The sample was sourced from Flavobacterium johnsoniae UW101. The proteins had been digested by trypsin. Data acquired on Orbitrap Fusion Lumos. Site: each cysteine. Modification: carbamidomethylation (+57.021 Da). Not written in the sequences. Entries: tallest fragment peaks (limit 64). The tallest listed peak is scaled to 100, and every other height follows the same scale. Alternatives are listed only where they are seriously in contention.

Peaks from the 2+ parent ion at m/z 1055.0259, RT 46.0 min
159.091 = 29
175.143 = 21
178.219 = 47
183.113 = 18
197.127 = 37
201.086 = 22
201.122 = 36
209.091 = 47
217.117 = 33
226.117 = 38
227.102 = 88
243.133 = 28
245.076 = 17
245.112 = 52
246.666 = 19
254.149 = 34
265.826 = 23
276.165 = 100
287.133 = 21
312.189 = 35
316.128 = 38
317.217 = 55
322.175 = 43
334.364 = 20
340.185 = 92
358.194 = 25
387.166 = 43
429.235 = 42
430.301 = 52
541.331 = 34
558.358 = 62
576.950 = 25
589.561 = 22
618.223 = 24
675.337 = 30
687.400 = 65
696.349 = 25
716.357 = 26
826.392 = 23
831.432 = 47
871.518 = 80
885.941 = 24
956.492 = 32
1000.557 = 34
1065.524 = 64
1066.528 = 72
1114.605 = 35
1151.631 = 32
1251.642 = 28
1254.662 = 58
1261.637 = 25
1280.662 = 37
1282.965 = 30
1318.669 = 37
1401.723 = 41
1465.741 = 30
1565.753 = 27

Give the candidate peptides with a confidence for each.
[Acetyl]-TTIASQFGM[Oxidation]NEALEQLGIK [very strong]

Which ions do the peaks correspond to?
- 217.12: a2
- 227.10: b2-H2O
- 245.11: b2
- 287.13: int ASQ
- 317.22: y3
- 340.19: b3-H2O
- 358.19: b3
- 429.24: b4
- 430.30: y4
- 541.33: y5-NH3
- 558.36: y5
- 687.40: y6
- 871.52: y8
- 1000.56: y9
- 1114.61: y10
- 1254.66: y12-CH4SO
- 1261.64: y11
- 1318.67: y12
- 1401.72: y13-CH4SO
- 1465.74: y13

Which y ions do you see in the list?
y3, y4, y5, y6, y8, y9, y10, y11, y12 and y13.

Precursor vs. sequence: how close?
m/z calculated: 1055.0303. Resulting error: -4.1 ppm.

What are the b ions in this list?
b2, b3 and b4.

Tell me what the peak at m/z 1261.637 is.
That peak, m/z 1261.637, is y11: the last 11 residues (MNEALEQLGIK), charge 1+.